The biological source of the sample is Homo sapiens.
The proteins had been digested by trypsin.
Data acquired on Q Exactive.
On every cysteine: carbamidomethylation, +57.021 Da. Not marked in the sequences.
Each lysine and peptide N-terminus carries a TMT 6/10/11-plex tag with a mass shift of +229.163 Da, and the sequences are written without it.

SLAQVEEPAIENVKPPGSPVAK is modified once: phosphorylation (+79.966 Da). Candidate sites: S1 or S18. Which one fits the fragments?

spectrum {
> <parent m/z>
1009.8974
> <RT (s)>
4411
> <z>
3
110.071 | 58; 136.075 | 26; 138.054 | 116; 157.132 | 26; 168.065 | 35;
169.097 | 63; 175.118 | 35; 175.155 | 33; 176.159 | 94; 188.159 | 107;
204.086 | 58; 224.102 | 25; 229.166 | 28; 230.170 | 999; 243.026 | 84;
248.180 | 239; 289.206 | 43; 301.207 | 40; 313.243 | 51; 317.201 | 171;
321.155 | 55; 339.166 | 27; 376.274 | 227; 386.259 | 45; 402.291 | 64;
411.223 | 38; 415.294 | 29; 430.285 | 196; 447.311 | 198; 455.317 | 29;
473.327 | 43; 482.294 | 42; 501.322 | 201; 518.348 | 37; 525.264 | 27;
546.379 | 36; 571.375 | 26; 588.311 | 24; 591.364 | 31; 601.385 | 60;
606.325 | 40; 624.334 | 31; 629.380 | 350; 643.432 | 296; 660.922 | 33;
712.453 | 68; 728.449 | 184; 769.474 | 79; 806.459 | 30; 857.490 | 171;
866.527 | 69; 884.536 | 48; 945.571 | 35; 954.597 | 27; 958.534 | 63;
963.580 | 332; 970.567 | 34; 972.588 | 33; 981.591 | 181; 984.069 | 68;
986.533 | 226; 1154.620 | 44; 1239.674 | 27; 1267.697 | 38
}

Looking at b(3) at 501.322, b(4) at 629.380 and b(7) at 986.533, the match is with S18, not with S1. Result: site S18, SLAQVEEPAIENVKPPGS[+79.9663]PVAK.

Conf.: 99%
Ions assigned: y(1) = 376.274 | y(2) = 447.311 | y(3) = 546.379 | y(4) = 643.432 | b(1) = 317.201 | b(2) = 430.285 | b(3) = 501.322 | b(4) = 629.380 | b(5) = 728.449 | b(6) = 857.490 | b(7) = 986.533 | b(9) = 1154.620 | b(10) = 1267.697 | b(14) 2+ = 984.069 | y(5)-H3PO4 = 712.453 | y(6)-H3PO4 = 769.474 | y(7)-H3PO4 = 866.527 | y(8)-H3PO4 = 963.580 | y(8)-H3PO4 2+ = 482.294 | y(9)-H3PO4 2+ = 660.922 | y(15)-H3PO4 2+ = 972.588 | a(1) = 289.206 | a(2) = 402.291 | a(3) = 473.327 | a(4) = 601.385 | a(7) = 958.534 | int. PA = 169.097 | int. EPAI = 411.223 | int. KP = 455.317 | int. PAIEN = 525.264 | int. NVK = 571.375 | int. PAIENV = 624.334 | whole tag = 230.170